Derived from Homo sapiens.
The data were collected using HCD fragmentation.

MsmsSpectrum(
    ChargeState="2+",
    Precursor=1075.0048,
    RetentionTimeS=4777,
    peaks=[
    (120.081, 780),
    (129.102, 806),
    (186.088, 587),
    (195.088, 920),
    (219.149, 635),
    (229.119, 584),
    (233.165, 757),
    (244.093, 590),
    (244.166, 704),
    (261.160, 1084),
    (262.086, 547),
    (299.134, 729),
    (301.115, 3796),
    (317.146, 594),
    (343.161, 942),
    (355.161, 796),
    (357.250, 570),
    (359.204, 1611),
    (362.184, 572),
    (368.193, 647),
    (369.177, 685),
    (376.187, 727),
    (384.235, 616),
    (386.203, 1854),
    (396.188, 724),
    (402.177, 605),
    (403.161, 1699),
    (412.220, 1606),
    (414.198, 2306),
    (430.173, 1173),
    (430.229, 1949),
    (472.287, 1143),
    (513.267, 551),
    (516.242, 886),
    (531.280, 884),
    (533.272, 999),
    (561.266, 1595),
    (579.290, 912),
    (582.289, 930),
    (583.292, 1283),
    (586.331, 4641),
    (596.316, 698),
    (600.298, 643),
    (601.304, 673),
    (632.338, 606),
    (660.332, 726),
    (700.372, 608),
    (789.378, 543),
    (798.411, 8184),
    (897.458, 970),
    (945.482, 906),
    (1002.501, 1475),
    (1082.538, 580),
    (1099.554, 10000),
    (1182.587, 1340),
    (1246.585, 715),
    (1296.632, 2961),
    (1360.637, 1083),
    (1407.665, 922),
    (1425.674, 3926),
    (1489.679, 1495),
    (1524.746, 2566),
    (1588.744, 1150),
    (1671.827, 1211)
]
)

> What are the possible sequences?
GGADLFVENM(ox)PGFPDNIRPS (0.99)

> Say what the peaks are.
| m/z | ion |
|---|---|
| 120.081 | Imm-F |
| 186.088 | b(3) |
| 229.119 | int DL |
| 233.165 | int LF-CO |
| 244.093 | int EN |
| 261.160 | int LF |
| 262.086 | int NM(ox) |
| 301.115 | b(4) |
| 343.161 | int VEN |
| 359.204 | y(3) |
| 376.187 | int DLF |
| 384.235 | int NIR |
| 386.203 | a(5) |
| 396.188 | b(5)-H2O |
| 414.198 | b(5) |
| 472.287 | y(4) |
| 533.272 | a(6) |
| 561.266 | b(6) |
| 586.331 | y(5) |
| 596.316 | int PDNIR |
| 632.338 | a(7) |
| 660.332 | b(7) |
| 789.378 | b(8) |
| 798.411 | y(7) |
| 945.482 | y(8) |
| 1002.501 | y(9) |
| 1099.554 | y(10) |
| 1182.587 | y(11)-CH4SO |
| 1246.585 | y(11) |
| 1296.632 | y(12)-CH4SO |
| 1360.637 | y(12) |
| 1425.674 | y(13)-CH4SO |
| 1489.679 | y(13) |
| 1524.746 | y(14)-CH4SO |
| 1588.744 | y(14) |